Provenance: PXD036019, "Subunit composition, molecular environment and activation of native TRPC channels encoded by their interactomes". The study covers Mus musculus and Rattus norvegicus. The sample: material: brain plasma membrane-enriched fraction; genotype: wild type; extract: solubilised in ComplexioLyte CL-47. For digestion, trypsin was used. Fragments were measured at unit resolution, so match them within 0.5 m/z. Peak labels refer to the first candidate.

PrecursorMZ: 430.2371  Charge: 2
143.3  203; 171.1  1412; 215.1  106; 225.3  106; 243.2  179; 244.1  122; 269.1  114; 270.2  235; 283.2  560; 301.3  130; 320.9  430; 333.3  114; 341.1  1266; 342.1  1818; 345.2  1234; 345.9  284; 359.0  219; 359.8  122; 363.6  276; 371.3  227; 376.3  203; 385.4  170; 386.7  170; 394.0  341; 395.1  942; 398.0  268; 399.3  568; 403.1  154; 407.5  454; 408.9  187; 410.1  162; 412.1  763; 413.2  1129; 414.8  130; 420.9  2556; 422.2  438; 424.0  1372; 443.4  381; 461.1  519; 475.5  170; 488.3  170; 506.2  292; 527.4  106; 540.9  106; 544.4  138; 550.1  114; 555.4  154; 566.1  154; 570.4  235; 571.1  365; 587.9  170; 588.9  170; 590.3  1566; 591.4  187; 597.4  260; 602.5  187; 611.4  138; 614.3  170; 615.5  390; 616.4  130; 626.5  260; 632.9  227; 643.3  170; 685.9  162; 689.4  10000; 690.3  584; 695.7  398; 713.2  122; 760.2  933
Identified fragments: {"a2": 143.3, "b2": 171.1, "b3": 270.2, "y5(2+)": 345.2, "a4": 371.3, "b4": 399.3, "y3": 461.1, "y4": 590.3, "y4 M+1": 591.4, "y5": 689.4, "y5 M+1": 690.3, "y6": 760.2}
Interpretation: VAVEQWK [confident]
Monoisotopic mass: 858.4600 Da
Matched intensity: 46%
Measured neutral mass: 858.460 Da
Residues the ladder does not order: Q5-K7